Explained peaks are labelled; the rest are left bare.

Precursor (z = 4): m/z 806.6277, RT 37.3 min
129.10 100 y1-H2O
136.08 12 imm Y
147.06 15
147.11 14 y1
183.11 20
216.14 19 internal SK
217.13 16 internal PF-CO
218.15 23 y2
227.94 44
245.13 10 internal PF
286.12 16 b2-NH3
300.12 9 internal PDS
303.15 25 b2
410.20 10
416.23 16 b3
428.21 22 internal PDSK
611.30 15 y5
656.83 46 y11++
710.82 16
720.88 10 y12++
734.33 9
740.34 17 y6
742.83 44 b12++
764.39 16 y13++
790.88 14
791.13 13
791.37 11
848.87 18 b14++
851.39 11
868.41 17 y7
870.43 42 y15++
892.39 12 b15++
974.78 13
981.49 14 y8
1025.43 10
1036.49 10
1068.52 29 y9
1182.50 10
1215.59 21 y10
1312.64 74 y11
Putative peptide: C[Carbamidomethyl]K[Methyl]LEEM[Oxidation]GFKDTDPDSKPFSLQETYEAK (0.90)
Mods: carbamidomethylation on C1, methylation on K2 and oxidation on M6 | Formula: C140H215N33O50S2 | Mass error: +2.5 ppm | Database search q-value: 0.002

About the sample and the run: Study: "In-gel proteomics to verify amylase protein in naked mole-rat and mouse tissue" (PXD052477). Species listed for the study: Mus musculus and Heterocephalus glaber. The proteins were cleaved with trypsin. The instrument in this experiment was Orbitrap Exploris 480; ions were fragmented by HCD.